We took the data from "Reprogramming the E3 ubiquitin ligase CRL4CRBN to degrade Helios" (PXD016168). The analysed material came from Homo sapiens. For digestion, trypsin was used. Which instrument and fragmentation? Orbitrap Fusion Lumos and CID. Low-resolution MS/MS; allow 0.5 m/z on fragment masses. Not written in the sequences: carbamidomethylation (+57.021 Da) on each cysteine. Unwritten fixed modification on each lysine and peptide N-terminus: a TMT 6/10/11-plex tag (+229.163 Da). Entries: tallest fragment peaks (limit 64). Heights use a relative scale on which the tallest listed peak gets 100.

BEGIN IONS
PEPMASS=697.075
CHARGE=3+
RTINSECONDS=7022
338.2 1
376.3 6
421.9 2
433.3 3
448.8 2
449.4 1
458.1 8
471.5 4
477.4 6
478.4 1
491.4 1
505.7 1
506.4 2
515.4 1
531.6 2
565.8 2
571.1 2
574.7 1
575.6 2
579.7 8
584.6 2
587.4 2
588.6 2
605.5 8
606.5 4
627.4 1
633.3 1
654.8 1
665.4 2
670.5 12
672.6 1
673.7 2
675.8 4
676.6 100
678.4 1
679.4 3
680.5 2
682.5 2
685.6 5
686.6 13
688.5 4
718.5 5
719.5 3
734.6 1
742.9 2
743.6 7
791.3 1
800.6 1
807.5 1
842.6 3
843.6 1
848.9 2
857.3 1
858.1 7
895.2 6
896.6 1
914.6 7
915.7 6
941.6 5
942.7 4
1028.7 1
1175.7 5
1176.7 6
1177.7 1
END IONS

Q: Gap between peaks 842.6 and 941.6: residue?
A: A gap of 99.0 fits valine (V), residue mass 99.1.

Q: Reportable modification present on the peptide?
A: Yes. On the peptide: oxidation on M9.

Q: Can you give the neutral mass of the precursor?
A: 2088.203 Da, where the mass equals 3 times (m/z − 1.00728).

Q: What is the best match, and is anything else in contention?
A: QLLNSGVSM[Oxidation]PVIQTK
Confidence: 99%

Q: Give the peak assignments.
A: {"686.6": "b11^2", "670.5": "a4", "458.1": "y6^2", "605.5": "y3", "914.6": "y6", "376.3": "y1", "477.4": "y2", "1175.7": "b9", "718.5": "y4", "941.6": "b7", "606.5": "y3 13C", "842.6": "b6", "742.9": "b12^2", "584.6": "b3", "843.6": "b6 13C", "478.4": "y2 13C"}

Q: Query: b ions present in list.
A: b3, b6, b7, b9, b11 and b12.

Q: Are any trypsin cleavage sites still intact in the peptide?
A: Zero missed sites.